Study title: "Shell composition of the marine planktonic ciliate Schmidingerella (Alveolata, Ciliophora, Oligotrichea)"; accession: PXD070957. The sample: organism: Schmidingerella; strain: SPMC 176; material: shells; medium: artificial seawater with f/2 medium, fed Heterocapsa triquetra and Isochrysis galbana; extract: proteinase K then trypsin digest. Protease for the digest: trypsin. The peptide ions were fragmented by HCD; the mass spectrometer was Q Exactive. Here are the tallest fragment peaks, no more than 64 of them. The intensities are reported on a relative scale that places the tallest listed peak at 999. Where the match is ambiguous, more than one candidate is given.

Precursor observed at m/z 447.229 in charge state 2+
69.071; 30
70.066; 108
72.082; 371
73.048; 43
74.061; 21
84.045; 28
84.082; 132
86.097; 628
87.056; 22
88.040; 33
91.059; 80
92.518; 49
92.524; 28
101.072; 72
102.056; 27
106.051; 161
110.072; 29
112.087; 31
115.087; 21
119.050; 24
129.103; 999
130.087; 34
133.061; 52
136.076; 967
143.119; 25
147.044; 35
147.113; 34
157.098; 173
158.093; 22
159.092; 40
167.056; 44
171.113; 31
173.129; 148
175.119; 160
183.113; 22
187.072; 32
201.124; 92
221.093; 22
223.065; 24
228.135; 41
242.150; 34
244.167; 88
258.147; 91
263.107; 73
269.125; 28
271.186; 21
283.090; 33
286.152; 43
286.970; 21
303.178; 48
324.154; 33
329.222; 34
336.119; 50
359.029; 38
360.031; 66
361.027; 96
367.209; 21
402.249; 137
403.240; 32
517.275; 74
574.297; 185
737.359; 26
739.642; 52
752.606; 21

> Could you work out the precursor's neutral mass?
Taking the proton mass 1.00728 off the m/z and then multiplying by 2 gives 892.443 Da.

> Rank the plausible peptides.
GVYGDVQR (99%)

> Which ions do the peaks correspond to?
- y1, 175.119
- y2, 303.178
- y3, 402.249
- y4, 517.275
- y5, 574.297
- y6, 737.359
- b2, 157.098
- y1-NH3, 158.093
- y2-NH3, 286.152
- a2, 129.103
- YG internal, 221.093
- VQ internal, 228.135
- YGD internal, 336.119
- V immonium, 72.082
- Q-NH3 immonium, 84.045
- D immonium, 88.040
- Q immonium, 101.072
- R-NH3 immonium, 112.087
- Y immonium, 136.076

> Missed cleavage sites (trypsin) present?
Zero missed sites.

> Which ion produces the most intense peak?
What appears at m/z 129.103 is a2, namely the first 2 residues (GV), charge 1+, minus CO.

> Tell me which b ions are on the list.
b2.